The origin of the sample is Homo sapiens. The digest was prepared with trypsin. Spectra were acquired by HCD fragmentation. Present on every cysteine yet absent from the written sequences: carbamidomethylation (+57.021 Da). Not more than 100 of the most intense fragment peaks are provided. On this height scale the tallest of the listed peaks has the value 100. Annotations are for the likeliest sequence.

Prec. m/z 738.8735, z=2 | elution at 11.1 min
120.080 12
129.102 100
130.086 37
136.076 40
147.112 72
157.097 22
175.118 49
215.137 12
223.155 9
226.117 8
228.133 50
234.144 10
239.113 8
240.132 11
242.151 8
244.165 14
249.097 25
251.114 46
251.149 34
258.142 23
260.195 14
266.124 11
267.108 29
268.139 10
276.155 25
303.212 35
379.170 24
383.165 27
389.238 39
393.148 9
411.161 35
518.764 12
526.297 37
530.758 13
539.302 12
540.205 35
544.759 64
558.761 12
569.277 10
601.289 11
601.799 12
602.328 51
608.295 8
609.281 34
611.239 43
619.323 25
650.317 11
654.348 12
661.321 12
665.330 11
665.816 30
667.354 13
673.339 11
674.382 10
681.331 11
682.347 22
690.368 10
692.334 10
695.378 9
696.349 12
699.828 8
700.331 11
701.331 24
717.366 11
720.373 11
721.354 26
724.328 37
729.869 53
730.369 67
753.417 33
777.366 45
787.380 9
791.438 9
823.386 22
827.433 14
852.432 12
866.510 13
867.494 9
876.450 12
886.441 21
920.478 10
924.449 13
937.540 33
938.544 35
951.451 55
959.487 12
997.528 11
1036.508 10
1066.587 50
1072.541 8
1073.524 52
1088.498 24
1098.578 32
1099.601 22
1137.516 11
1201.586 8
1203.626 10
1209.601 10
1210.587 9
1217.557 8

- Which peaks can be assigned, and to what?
  147.112 → y1+ +K
276.155 → y2+ +E
389.238 → y3+ +L
526.297 → y4+ +H
654.348 → y5+ +Q
753.417 → y6+ +V
866.510 → y7+ +I
937.540 → y8+ +A
1066.587 → y9+ +Q(+0.98)
1203.626 → y10+ +H
602.328 → y10++
411.161 → b4+
540.205 → b5+ +Q(+0.98)
611.239 → b6+ +A
724.328 → b7+ +I
823.386 → b8+ +V
951.451 → b9+ +Q
1088.498 → b10+ +H
544.759 → b10++
1201.586 → b11+ +L
665.816 → b12++ +E
129.102 → y1-H2O+
130.086 → y1-NH3+
258.142 → y2-H2O+
393.148 → b4-H2O+
383.165 → a4+
729.869 → parent-H2O++
730.369 → parent-NH3++
223.155 → HL-CO internal
228.133 → VQ internal
239.113 → EH-CO internal
249.097 → EH-H2O internal
251.149 → HL internal
266.124 → QH internal
267.108 → EH internal
938.544 → y8+ isotope

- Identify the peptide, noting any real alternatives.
  GSEHQ(+0.98)AIVQHLEK
Match probability: 99%

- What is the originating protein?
  Protein RRP5 homolog (PDCD11, Q14690), residues 925 to 937.

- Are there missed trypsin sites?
  None.

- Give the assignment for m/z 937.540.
  m/z 937.540 is assigned as y8+, that is, the last 8 residues (AIVQHLEK), charge 1+.